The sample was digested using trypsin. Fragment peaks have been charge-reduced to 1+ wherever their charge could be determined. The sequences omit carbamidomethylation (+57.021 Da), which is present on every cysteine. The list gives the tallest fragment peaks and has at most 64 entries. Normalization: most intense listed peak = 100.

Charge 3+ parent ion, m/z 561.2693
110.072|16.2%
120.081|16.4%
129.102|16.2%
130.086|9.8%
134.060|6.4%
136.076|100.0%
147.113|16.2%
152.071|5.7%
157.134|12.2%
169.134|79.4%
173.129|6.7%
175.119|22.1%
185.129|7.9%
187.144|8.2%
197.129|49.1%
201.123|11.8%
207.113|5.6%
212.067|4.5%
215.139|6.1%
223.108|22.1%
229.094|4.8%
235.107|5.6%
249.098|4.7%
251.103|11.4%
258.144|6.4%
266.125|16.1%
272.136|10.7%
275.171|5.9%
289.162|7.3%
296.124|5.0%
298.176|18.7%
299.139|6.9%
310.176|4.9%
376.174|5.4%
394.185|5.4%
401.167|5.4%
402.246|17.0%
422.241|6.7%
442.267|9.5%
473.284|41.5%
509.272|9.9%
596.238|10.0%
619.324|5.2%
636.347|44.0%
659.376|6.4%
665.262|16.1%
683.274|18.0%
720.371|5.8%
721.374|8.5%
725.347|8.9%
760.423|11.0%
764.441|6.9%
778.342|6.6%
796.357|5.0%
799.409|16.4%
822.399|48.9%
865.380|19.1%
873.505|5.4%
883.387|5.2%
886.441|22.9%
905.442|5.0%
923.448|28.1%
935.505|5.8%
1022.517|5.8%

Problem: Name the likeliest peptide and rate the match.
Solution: HQQSDSLSYYAINR, probability 0.99

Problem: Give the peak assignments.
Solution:
mz,ion
175.119,y1
289.162,y2
402.246,y3
473.284,y4
636.347,y5
799.409,y6
886.441,y7
266.125,b2
394.185,b3
596.238,b5
683.274,b6
796.357,b7
883.387,b8
272.136,y2-NH3
619.324,y5-NH3
249.098,b2-NH3
376.174,b3-H2O
665.262,b6-H2O
778.342,b7-H2O
865.380,b8-H2O
157.134,internal AI-CO
173.129,internal SL-CO
185.129,internal AI
201.123,internal SL
207.113,internal YA-CO
223.108,internal SY-CO
235.107,internal YA
251.103,internal SY
110.072,Imm-H
136.076,Imm-Y

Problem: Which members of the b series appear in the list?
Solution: b2, b3, b5, b6, b7 and b8.